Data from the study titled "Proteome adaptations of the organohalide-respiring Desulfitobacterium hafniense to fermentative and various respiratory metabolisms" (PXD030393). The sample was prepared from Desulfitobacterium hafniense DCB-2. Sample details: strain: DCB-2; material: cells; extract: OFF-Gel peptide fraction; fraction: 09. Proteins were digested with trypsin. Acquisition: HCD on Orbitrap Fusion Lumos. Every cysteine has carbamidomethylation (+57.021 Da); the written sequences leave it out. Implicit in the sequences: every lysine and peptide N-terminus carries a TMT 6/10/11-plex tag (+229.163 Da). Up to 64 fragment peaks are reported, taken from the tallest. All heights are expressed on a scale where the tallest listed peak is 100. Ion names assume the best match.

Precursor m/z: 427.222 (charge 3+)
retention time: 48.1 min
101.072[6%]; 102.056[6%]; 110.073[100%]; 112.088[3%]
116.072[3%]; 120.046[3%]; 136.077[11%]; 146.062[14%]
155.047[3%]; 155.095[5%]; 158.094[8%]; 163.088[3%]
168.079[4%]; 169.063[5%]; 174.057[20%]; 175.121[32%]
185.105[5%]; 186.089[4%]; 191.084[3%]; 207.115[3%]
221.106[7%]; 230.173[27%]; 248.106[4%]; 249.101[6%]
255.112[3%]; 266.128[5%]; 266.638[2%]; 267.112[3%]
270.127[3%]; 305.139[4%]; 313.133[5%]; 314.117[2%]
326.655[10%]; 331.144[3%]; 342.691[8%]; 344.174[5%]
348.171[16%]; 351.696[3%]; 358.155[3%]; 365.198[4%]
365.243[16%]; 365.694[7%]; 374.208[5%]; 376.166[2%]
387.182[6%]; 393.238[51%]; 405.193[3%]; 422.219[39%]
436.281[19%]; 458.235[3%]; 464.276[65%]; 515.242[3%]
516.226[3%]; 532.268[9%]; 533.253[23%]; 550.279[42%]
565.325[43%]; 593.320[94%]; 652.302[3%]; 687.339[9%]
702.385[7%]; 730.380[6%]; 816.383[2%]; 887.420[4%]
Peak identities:
110.073: imm. H
593.320: b3
464.276: b2
393.238: b1
565.325: a3
550.279: y4
422.219: y3
175.121: y1
230.173: tag ion
533.253: y4-NH3
436.281: a2
365.243: a1
348.171: y2-NH3
136.077: imm. Y
532.268: y4-H2O
687.339: y5
158.094: y1-NH3
702.385: a4
365.694: b4 2+
249.101: internal EH-H2O
730.380: b4
102.056: imm. E
101.072: imm. Q
266.128: internal HQ
344.174: y5 2+
248.106: internal GW[Trp->Kynurenin]
186.089: internal QG
365.198: y2
887.420: y7
267.112: internal EH
112.088: imm. R-NH3
458.235: b6 2+
405.193: y3-NH3
376.166: internal QGW[Trp->Kynurenin]
816.383: y6
Plausible peptides:
1. YAEHQGW[Trp->Kynurenin]R: 90%
Chemical formula: C54[13C]4H83N16[15N]O16
Share of listed intensity explained: 83%
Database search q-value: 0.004
Protein match: Peptide chain release factor 1 (prfA, B8FZ76)
Position in protein: 137-144
Protein's organism: Desulfitobacterium hafniense
Neutral mass: 1278.644 Da
Residues the ladder does not order: none